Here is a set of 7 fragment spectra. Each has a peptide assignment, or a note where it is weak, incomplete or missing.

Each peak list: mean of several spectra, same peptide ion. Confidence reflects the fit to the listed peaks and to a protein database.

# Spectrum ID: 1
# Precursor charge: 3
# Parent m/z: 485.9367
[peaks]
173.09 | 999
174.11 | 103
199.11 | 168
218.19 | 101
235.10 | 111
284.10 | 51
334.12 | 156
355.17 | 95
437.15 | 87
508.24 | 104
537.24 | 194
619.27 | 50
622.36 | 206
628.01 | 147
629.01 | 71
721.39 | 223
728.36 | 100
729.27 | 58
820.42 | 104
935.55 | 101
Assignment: GHELAQALVGVYAK
Reliability: highly likely, 90%
Close rivals: n/a
Modified residues: none; Elemental formula: C66H106N18O19; Residues whose order the peaks leave open: G1-L4, Q6-V9, G10-Y12, A13-K14
Marked peaks: 622.36 [y12-18^2], 537.24 [y5], 508.24 [b5], 820.42 [y8 or b8], 218.19 [y2], 437.15 [b4]

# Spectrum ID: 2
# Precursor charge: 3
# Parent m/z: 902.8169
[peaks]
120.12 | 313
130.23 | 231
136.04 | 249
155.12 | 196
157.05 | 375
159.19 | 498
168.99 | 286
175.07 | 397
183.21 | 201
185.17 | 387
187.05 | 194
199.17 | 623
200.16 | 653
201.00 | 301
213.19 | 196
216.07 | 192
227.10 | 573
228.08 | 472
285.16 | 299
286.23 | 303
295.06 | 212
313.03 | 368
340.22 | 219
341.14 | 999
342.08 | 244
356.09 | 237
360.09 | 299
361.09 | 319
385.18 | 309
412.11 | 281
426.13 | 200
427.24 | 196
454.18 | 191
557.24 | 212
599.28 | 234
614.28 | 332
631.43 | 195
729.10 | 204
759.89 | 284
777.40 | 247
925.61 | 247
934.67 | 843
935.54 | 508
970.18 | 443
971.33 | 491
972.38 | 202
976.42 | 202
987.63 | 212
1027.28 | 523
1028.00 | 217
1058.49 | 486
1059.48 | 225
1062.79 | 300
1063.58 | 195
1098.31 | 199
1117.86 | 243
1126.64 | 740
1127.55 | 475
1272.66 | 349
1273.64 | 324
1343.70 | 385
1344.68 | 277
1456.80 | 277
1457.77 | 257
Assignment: IINIGAAN[Deamidated]APSQVLATLSGHYGPVWR
Reliability: more likely than not, 70%
Close rivals: IIN[Deamidated]IGAANAPSQVLATLSGHYGPVWR - less likely, 15%; IINIGAANAPSQ[Deamidated]VLATLSGHYGPVWR - less likely, 10%
Too few site-determining ions to place the modification firmly.
Marked peaks, taking the likeliest candidate: 341.14 [b3], 934.67 [y17^2], 199.17 [a2], 227.10 [b2], 1027.28 [y19^2], 159.19 [immonium W], 971.33 [y8], 1058.49 [y9], 970.18 [y18^2], 175.07 [y1], 1343.70 [y12], 157.05 [y1-18], 313.03 [a3], 1272.66 [y11], 614.28 [y5], 1273.64 [y11 13C], 361.09 [y2], 759.89 [b16-18^2 or b16-17^2], 1344.68 [y12 13C], 1456.80 [y13], 1457.77 [y13 13C], 136.04 [immonium Y], 925.61 [y17-18^2], 777.40 [y6], 1059.48 [y9 13C], 557.24 [y4], 729.10 [y13^2], 972.38 [y8 13C], 454.18 [b4]

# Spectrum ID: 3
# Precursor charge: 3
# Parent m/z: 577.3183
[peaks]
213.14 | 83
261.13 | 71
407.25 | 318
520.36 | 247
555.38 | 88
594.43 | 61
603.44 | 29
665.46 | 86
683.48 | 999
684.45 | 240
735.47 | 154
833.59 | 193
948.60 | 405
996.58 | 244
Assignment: KPDLSAAVDVITLMEK
Reliability: highly likely, 90%
Close rivals: n/a
Modified residues: none; Elemental formula: C76H132N18O25S; Residues whose order the peaks leave open: K1-A7, M14-K16
Marked peaks: 683.48 [b7], 948.60 [y8], 407.25 [y3], 520.36 [y4], 996.58 [b10], 684.45 [b7 13C], 833.59 [y7], 555.38 [b11^2], 665.46 [b7-18], 261.13 [y4^2], 594.43 [b6-18], 603.44 [y5-18]

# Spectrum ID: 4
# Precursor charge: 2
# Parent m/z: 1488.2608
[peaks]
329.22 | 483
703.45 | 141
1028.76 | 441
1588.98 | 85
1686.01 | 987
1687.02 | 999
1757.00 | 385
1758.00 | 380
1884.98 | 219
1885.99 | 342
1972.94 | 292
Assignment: FQPAC[Carbamidomethyl]VSTLSGAAPDASTADLLAATLSALR
Reliability: about even, 60%
Close rivals: another sequence or form - about even, 40%
Marked peaks: 1687.02 [y17 13C], 1686.01 [y17], 1028.76 [y10], 1757.00 [y18], 1758.00 [y18 13C], 1884.98 [y20], 703.45 [b6], 1588.98 [y16]

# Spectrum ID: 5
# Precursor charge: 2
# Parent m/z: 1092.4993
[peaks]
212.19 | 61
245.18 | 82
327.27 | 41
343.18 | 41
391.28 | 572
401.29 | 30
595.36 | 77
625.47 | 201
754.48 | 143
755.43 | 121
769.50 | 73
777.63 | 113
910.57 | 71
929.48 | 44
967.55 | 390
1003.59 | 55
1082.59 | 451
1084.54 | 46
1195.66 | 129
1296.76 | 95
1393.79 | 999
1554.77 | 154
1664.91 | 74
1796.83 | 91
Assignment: GTGTAN[Deamidated]QC[Carbamidomethyl]PTIDGGVESFPFK
Reliability: more likely than not, 65%
Close rivals: GTGTANQ[Deamidated]C[Carbamidomethyl]PTIDGGVESFPFK - less likely, 35%
Too few site-determining ions to place the modification firmly.
Marked peaks, taking the likeliest candidate: 1393.79 [y13], 391.28 [y3], 1082.59 [y10], 967.55 [y9], 625.47 [y5], 754.48 [y6], 1195.66 [y11], 777.63 [y14^2], 1296.76 [y12], 1796.83 [y16], 1664.91 [y15-17], 910.57 [y8], 1084.54 [b11-18]

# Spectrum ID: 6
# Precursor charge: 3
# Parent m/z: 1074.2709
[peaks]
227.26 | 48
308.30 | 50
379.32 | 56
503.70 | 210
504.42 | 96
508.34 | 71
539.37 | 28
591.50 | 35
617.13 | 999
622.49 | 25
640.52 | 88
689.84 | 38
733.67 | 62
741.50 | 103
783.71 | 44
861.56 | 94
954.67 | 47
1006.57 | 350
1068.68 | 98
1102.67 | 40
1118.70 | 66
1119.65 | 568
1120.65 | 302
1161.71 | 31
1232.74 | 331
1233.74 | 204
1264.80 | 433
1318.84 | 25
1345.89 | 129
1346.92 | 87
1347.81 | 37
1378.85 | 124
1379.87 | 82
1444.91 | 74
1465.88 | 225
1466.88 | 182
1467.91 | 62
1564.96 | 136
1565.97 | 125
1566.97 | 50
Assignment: IVPPLAEQSPDALLLVVSNPVDVLTHVAWK
Reliability: highly likely, 90%
Close rivals: n/a
Modified residues: none; Elemental formula: C150H242N36O42; Residues whose order the peaks leave open: I1-A6, E7-V16, P20-V21, D22-L24, H26-K30
Marked peaks: 1119.65 [a11], 1264.80 [y11], 1465.88 [y13], 1466.88 [y13 13C], 1564.96 [y14], 1565.97 [y14 13C], 1378.85 [y12], 741.50 [y6], 1068.68 [y9], 640.52 [y5], 1379.87 [y12 13C], 733.67 [y13^2], 379.32 [a4], 689.84 [y12^2], 591.50 [b6], 622.49 [y5-18]

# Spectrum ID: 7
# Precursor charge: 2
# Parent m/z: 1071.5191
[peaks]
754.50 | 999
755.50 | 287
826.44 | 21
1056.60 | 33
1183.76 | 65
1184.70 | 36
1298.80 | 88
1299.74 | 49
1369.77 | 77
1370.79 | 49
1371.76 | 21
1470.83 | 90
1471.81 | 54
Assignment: GEDIDAATADQTTVPPANVTR
Reliability: highly likely, 90%
Close rivals: n/a
Modified residues: none; Elemental formula: C88H144N26O36; Residues whose order the peaks leave open: G1-A7, Q11-V14, P15-R21
Marked peaks: 754.50 [y7], 755.50 [y7 13C], 1470.83 [y14], 1298.80 [y12], 1369.77 [y13], 1183.76 [y11], 1471.81 [y14 13C], 1299.74 [y12 13C], 1184.70 [y11 13C], 826.44 [b9-18]

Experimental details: The material is from Zea mays. MS/MS fragmentation: HCD. Fragment masses are of low resolution, good to about 0.5 m/z.